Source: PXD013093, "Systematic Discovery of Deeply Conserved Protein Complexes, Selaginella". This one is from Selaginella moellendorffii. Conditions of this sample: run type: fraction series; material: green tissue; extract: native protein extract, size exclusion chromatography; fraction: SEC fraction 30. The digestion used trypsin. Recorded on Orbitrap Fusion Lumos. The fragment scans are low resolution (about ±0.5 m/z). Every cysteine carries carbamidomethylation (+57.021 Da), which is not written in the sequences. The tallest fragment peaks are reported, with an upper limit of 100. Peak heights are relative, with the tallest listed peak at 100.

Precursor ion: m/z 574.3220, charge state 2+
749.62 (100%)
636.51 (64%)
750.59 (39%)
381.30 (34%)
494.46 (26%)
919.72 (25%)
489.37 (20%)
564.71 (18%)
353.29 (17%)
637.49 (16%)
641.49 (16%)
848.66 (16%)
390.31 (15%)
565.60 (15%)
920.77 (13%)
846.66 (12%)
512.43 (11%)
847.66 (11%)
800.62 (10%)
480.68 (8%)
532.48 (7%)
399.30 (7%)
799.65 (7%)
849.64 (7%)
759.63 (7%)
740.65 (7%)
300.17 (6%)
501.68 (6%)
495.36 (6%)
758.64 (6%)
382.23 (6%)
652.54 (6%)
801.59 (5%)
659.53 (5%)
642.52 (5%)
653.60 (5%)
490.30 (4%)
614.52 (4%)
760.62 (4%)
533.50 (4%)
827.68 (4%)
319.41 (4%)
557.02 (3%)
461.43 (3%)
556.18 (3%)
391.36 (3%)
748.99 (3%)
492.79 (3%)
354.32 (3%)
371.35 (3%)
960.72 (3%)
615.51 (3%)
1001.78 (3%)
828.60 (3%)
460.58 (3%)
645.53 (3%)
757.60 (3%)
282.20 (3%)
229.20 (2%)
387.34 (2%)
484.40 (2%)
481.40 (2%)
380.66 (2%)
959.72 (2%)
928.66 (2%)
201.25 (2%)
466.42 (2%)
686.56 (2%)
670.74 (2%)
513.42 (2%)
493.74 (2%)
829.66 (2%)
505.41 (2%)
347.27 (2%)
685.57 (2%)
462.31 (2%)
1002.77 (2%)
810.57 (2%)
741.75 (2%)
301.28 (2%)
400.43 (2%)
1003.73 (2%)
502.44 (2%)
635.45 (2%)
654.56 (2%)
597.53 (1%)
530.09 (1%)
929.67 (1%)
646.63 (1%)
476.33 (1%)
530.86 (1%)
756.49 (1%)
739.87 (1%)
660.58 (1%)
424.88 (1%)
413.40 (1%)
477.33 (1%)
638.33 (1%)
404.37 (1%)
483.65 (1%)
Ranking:
1. EVAVLFVNEK (0.99)
Modifications: none
Monoisotopic mass: 1146.6285 Da
Bonds covered: 6 of 9
Protein match: Bulb-type lectin domain-containing protein (SELMODRAFT_438249, D8QVB2)
Order not shown by the fragments: E1-V2, N8-K10
Interpreted peaks: a2 201.25; b2 229.20; b3-H2O 282.20; a4 371.35; b4-H2O 381.30; b4-H2O isotope 382.23; y3 390.31; y3 isotope 391.36; b4 399.30; b4 isotope 400.43; a5 484.40; y4 489.37; y4 isotope 490.30; b5-H2O 494.46; b5-H2O isotope 495.36; b5 512.43; b5 isotope 513.42; y5 636.51; y5 isotope 637.49; b6-H2O 641.49; b6-H2O isotope 642.52; b6 659.53; b6 isotope 660.58; b7-H2O 740.65; b7-H2O isotope 741.75; y6 749.62; y6 isotope 750.59; b7 758.64; y7 848.66; y7 isotope 849.64; y8 919.72; y8 isotope 920.77